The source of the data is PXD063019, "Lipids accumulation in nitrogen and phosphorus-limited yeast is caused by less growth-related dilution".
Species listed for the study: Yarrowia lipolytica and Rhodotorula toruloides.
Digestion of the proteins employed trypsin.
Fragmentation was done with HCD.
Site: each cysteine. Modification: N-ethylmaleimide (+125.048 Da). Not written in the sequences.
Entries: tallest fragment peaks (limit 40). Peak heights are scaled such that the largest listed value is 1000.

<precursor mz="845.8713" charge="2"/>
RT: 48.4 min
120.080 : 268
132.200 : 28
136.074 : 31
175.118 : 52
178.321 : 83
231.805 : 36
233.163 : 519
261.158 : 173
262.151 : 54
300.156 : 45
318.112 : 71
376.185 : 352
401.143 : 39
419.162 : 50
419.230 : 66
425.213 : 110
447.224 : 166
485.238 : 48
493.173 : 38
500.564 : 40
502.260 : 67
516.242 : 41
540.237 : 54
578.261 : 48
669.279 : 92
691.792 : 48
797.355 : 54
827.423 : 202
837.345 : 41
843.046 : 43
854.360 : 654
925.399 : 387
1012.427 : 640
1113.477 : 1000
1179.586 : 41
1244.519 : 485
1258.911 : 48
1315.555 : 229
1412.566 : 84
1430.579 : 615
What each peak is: 175.118 [y(1)], 262.151 [y(2)], 425.213 [y(3)], 540.237 [y(4)], 669.279 [y(5)], 854.360 [y(7)], 925.399 [y(8)], 1012.427 [y(9)], 1113.477 [y(10)], 1244.519 [y(11)], 1315.555 [y(12)], 1430.579 [y(13)], 261.158 [b(2)], 376.185 [b(3)], 447.224 [b(4)], 578.261 [b(5)], 1412.566 [b(13)-NH3], 233.163 [a(2)], 419.230 [a(4)], 837.345 [precursor-NH3²⁺], 300.156 [int IDA], 318.112 [int DAM], 120.080 [immonium F], 136.074 [immonium Y]
Call: FIDAMTSAGQEDYSR
Estimated probability: 0.99
Calculated mass: 1689.7305 Da; Precursor mass error: -1.4 ppm; Explained intensity: 87%; Bond coverage: 12 of 14; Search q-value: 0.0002; Protein: BY PROTMAP: gi|472580420|gb|EMS18224.1| inositol/phosphatidylinositol phosphatase [Rhodosporidium toruloides NP11] gi|647403672|emb|CDR49756.1| RHTO0S32e00188g1_1 [Rhodosporidium toruloides] (FGENESH: predicted gene_16.26, A0A0K3CND0); Protein's organism: Rhodotorula toruloides; Measured neutral mass: 1689.728 Da